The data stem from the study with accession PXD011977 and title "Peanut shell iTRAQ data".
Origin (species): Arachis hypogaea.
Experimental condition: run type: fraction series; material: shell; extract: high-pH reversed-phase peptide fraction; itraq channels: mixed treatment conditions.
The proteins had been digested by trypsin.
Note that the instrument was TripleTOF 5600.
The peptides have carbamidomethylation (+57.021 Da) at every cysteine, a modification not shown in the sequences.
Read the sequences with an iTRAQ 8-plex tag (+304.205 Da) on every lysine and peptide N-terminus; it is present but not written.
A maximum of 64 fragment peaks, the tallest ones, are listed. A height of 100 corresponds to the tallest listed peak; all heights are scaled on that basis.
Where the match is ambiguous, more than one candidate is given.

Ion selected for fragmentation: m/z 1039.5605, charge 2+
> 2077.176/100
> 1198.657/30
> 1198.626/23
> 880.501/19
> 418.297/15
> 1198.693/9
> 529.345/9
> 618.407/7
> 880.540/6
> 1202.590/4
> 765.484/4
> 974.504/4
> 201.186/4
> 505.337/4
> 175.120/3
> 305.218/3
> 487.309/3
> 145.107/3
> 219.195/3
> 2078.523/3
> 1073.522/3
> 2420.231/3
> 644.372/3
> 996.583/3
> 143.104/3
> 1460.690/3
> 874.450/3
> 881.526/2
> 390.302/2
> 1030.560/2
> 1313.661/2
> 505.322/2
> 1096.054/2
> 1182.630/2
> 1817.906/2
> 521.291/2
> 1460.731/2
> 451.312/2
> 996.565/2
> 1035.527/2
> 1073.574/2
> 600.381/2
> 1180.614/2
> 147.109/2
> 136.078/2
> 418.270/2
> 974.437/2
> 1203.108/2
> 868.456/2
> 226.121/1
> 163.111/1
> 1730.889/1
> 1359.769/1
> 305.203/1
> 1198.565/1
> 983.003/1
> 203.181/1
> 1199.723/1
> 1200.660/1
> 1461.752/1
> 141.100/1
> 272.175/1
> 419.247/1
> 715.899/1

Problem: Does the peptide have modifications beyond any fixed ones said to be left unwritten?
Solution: The answer is no.

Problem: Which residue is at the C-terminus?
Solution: The residue is arginine (R).

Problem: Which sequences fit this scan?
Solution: LSIFDPQVTEDQIIR (99%)

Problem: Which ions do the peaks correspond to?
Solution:
- 175.120: y1
- 390.302: a1
- 418.297: b1
- 487.309: b2-H2O
- 505.322: b2
- 529.345: y4
- 618.407: b3
- 644.372: y5
- 765.484: b4
- 874.450: y7
- 880.501: b5
- 1030.560: precursor-H2O++
- 1180.614: y10-H2O
- 1198.657: y10
- 1313.661: y11
- 1460.731: y12

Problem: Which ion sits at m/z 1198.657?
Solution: m/z 1198.657 is labelled y10, which refers to the last 10 residues (PQVTEDQIIR), charge 1+.

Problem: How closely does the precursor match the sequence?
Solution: The error is -14.3 ppm, given a calculated m/z of 1039.5754.

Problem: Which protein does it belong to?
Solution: UDP-glucose 6-dehydrogenase (Ahy_A05g024206, A0A445D5C7), residues 360 to 374.

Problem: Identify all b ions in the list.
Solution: b1, b2, b3, b4 and b5.